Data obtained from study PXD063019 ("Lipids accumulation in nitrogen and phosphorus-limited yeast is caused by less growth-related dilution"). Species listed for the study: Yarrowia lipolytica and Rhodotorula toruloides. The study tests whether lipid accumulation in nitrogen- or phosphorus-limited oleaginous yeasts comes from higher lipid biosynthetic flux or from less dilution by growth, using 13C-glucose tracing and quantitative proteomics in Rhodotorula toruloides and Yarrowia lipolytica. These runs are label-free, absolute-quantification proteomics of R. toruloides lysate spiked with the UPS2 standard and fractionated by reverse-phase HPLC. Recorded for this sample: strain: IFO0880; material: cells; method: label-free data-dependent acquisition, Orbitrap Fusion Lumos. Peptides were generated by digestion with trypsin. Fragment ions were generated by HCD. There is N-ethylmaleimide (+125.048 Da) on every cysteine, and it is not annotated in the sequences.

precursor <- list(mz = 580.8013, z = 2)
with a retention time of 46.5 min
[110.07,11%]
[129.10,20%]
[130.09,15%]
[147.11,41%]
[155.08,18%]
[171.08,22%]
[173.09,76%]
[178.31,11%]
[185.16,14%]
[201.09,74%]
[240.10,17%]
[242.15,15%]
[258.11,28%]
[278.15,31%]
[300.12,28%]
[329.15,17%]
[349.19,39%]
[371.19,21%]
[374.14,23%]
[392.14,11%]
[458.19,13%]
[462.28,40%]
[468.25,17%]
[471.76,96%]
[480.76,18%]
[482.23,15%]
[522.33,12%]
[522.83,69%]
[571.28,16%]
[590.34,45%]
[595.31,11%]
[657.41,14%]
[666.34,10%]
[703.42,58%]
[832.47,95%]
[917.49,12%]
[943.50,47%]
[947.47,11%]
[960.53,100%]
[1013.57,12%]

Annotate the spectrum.
129.10,y(1)-H2O
130.09,y(1)-NH3
147.11,y(1)
173.09,a(2)
201.09,b(2)
240.10,int(EQ-H2O)
242.15,int(LQ)
258.11,int(EQ)
278.15,y(2)
329.15,b(3)
349.19,y(3)
371.19,int(QEL)
458.19,b(4)
462.28,y(4)
471.76,y(8)-H2O 2+
480.76,y(8) 2+
590.34,y(5)
703.42,y(6)
832.47,y(7)
943.50,y(8)-NH3
960.53,y(8)

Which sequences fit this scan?
AEQELQLAMK
Assignment confidence: 99%

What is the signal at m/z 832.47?
Ion y(7) is the peak at m/z 832.47: the last 7 residues (ELQLAMK), charge 1+.

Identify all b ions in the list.
b2, b3 and b4.

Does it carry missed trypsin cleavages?
None.

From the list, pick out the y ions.
y1, y2, y3, y4, y5, y6, y7 and y8.